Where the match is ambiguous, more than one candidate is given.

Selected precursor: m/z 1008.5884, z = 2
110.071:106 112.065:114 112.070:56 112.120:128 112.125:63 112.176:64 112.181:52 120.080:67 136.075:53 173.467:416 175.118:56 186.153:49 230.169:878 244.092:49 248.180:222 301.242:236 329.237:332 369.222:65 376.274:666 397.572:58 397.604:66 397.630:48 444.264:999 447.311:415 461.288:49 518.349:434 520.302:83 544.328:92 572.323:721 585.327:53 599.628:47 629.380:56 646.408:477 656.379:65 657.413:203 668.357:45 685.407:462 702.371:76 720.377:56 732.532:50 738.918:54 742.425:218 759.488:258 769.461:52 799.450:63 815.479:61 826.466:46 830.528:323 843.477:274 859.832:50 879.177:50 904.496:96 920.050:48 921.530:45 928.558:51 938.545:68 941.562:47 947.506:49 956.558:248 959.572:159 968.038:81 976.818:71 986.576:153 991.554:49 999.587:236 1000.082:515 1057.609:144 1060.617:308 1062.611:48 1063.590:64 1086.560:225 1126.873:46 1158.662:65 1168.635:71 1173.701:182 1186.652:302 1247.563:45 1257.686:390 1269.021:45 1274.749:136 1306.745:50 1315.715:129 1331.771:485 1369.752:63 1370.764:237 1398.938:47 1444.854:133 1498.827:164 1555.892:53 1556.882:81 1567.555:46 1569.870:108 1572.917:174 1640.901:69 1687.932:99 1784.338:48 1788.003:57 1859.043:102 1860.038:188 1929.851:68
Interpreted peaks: [(230.17, "cleaved tag"), (244.09, "internal-N(deam)Q"), (301.24, "a1"), (329.24, "b1"), (376.27, "y1"), (444.26, "b2"), (447.31, "y2"), (518.35, "y3"), (544.33, "a3"), (572.32, "b3"), (629.38, "y4-NH3"), (646.41, "y4"), (657.41, "a4"), (685.41, "b4"), (742.43, "b5"), (759.49, "y5"), (815.48, "a6"), (830.53, "y6"), (843.48, "b6"), (928.56, "a7"), (938.55, "b7-H2O"), (941.56, "y7-H2O"), (956.56, "b7"), (959.57, "y7"), (999.59, "prec-H2O++"), (1000.08, "prec-NH3++"), (1057.61, "b8"), (1060.62, "y8"), (1168.64, "b9-H2O"), (1173.70, "y9"), (1186.65, "b9"), (1257.69, "b10"), (1274.75, "y10"), (1331.77, "y11"), (1370.76, "b11"), (1444.85, "y12"), (1498.83, "b12"), (1555.89, "y13-NH3"), (1569.87, "b13"), (1572.92, "y13"), (1640.90, "b14"), (1687.93, "y14")]
First choice: (tmt)-VN(deam)QIGTLTEAIQAAK(tmt)
Match confidence: 99%
Close rivals: nothing close
Calculated monoisotopic mass: 2015.1669 Da; Mass error: -2.3 ppm; Intensity explained: 72%; Bonds covered: 14 of 14; Source protein: Enolase (CTHT_0067300, G0SGR6); Protein positions: 348-362; Protein's organism: Chaetomium thermophilum

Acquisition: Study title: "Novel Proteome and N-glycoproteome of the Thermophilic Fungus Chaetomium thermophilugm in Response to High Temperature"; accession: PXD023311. Biological source: Thermochaetoides thermophila. The sample: strain: CGMCC 3.17990; material: mycelium; medium: CCM medium; time: 3 days growth; temperature: 30, 50 and 55 °C mixed in one TMT set; fraction: 12. The protease used was trypsin. Acquired on Q Exactive Plus with HCD.